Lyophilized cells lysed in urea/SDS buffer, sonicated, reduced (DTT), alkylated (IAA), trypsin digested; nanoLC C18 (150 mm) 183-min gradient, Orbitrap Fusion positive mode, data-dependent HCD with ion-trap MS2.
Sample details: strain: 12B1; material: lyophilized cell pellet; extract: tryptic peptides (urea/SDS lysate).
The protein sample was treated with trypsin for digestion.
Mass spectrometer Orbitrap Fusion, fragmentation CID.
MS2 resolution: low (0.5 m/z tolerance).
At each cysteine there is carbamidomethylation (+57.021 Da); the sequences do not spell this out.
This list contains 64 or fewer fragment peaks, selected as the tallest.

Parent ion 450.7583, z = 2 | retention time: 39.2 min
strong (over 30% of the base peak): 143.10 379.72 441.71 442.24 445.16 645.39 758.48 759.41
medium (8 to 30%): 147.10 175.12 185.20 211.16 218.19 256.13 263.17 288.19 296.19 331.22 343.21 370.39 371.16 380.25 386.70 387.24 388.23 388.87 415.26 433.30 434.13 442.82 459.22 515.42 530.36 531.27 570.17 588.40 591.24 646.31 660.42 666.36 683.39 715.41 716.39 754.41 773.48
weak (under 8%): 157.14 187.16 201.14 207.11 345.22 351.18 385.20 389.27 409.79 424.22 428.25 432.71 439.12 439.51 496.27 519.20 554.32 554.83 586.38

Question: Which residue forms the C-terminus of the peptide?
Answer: Lysine [K].

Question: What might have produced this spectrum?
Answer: AALDAQLAK - 0.99

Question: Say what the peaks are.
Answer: y7 (758.48), y6 (645.39), y7(2+) (379.72), precursor-H2O(2+) (441.71), y7+i (759.41), b2 (143.10), y6+i (646.31), b3 (256.13), b4 (371.16), y4 (459.22), y5 (530.36), b8 (754.41), b7-NH3 (666.36), b7 (683.39), y2 (218.19), y3 (331.22), y1 (147.10), y8(2+) (415.26), a4 (343.21), b5-H2O (424.22), y2-NH3 (201.14)